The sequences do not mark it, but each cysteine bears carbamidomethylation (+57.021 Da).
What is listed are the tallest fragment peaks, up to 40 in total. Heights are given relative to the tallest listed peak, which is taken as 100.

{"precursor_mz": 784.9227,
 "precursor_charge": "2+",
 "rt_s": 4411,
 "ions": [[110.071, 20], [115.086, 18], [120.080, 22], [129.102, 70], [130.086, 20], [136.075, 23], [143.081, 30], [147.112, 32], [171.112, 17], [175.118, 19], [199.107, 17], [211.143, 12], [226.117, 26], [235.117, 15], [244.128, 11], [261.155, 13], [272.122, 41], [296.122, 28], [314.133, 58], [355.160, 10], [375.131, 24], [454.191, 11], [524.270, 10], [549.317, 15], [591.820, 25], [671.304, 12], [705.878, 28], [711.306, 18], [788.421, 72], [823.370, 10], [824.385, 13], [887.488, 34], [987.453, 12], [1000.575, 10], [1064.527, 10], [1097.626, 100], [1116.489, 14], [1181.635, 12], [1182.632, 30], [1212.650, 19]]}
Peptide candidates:
- GTPTDPLVGEQVVTR (confidence 0.90)
Modifications: none
Chemical formula: C67H113N19O24
Theoretical neutral mass: 1567.8206 Da
Error: +6.5 ppm
Backbone bonds with an ion: 7 of 14
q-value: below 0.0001
Protein match: SET binding factor 1 (SBF1, A0A671Y0X9)
Position in protein: 957-971
Species: Sparus aurata
Precursor neutral mass: 1567.831 Da
Order not shown by the fragments: G1-T2, P3-T4, G9-T14
Fragment ions: 175.118 is y(1), 296.122 is internal PTD-H2O, 314.133 is internal PTD, 454.191 is b(5)-H2O, 524.270 is internal PTDPL, 549.317 is y(10) 2+, 705.878 is y(13) 2+, 788.421 is y(7), 887.488 is y(8), 1000.575 is y(9), 1097.626 is y(10), 1212.650 is y(11)
Looks chimeric with: LNPQEYLTSTSCR [z=2] - 711.306 is y(6), 824.385 is y(7), 987.453 is y(8), 1116.489 is y(9)

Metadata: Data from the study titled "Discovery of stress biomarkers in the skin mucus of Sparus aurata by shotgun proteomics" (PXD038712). Species sampled: Sparus aurata. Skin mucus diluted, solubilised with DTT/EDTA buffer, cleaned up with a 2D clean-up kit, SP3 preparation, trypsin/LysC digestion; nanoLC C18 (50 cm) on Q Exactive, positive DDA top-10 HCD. The sample: material: skin mucus; treatment: hypoxia. The proteins underwent trypsin digestion. Source instrument: Q Exactive.